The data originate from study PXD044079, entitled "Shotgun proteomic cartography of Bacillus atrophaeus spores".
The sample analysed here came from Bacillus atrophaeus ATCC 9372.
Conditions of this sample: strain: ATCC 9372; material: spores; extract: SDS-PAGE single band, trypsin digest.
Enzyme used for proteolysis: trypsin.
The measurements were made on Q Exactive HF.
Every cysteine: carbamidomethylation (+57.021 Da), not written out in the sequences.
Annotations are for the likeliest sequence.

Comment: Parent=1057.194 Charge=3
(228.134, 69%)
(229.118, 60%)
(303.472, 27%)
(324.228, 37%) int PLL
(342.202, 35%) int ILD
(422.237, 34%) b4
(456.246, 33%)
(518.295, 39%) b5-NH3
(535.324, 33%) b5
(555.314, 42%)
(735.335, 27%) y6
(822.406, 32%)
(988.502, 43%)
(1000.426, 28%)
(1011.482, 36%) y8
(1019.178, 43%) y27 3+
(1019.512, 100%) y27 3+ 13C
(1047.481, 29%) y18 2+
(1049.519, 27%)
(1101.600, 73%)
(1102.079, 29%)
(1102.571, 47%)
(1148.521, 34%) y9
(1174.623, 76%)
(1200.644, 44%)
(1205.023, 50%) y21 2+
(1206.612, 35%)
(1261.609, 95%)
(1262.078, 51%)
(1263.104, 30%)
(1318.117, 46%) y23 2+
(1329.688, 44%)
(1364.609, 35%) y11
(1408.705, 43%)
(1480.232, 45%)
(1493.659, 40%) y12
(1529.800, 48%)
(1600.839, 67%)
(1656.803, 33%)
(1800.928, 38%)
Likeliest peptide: NPPLLILDEATSALDLESEHYIQEAMEK
Estimated probability: 90%
Mods: none | Bonds covered: 10 of 27 | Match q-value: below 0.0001 | From protein: ABC transporter ATP-binding protein (BATR1942_01920, A0ABN3Z6U8) | Position in protein: 496-523 | Precursor neutral mass: 3168.560 Da | Order not fixed by the main ion series: P2-L4, D8-A10, T11-L16, S18-E19, Y21-I22, Q23-K28